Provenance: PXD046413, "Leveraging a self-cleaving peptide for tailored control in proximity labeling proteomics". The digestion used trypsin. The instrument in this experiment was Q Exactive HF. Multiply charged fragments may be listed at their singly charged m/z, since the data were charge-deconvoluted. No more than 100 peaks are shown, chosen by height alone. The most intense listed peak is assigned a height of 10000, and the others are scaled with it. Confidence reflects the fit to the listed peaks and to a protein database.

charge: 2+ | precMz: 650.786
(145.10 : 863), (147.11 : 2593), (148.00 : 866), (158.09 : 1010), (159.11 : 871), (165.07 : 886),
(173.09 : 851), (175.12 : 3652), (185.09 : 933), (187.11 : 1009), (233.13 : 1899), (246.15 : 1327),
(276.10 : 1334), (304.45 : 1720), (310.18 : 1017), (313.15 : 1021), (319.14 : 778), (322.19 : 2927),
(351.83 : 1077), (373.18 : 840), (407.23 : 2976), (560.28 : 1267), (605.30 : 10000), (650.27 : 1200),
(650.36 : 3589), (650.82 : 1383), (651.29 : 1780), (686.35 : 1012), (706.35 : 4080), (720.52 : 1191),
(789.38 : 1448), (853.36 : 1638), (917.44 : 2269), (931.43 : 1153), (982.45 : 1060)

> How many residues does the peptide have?
Peptide length = 11 residues.

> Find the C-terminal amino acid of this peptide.
That is arginine (R).

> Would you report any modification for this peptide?
Yes, namely oxidation on M3 and oxidation on M5.

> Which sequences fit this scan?
ATM(ox)QM(ox)TPGEFR - 99%

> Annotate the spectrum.
a2 (145.10); y1-NH3 (158.09); b2 (173.09); y1 (175.12); internal M(ox)Q (276.10); y2 (322.19); y5 (605.30); y6 (706.35); y8-CH4SO (917.44)

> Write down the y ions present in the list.
y1, y2, y5 and y6.

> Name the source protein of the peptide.
KN motif and ankyrin repeat domain-containing protein 1 (KANK1, Q14678), residues 170 to 180.